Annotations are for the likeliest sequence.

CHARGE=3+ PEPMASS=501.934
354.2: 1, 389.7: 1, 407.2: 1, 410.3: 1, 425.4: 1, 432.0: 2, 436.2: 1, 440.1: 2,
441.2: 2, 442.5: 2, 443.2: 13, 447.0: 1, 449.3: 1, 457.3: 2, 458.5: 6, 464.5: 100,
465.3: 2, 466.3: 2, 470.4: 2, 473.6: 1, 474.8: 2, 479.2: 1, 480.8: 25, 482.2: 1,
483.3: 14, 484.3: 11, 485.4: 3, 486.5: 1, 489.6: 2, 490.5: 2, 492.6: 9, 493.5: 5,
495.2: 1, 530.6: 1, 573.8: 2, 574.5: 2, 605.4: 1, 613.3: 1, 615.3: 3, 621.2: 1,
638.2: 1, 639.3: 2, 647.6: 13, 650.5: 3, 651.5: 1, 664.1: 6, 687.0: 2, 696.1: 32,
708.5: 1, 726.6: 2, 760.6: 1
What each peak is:
* 650.5 = y5
* 573.8 = y10^2
* 647.6 = y11^2
* 696.1 = y12^2
* 464.5 = y12^3
* 651.5 = y5 iso1
Peptide candidates:
1. IPM(ox)SPAIKNEIM(ox)K (prob. 0.99)
Modifications: oxidation on M3 and oxidation on M12
Formula: C65H114N16O20S2
Intensity explained: 51%
Bond coverage: 4 of 12
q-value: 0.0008
Observed mass: 1502.780 Da
Residues whose order the peaks leave open: S4-K8, N9-K13

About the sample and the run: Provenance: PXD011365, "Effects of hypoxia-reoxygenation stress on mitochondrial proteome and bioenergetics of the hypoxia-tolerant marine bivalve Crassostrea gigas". The specimen is from Magallana gigas. Sample conditions: material: gill mitochondria. The proteins underwent trypsin digestion. The spectra were recorded with CID fragmentation. Fragment tolerance: 0.5 m/z.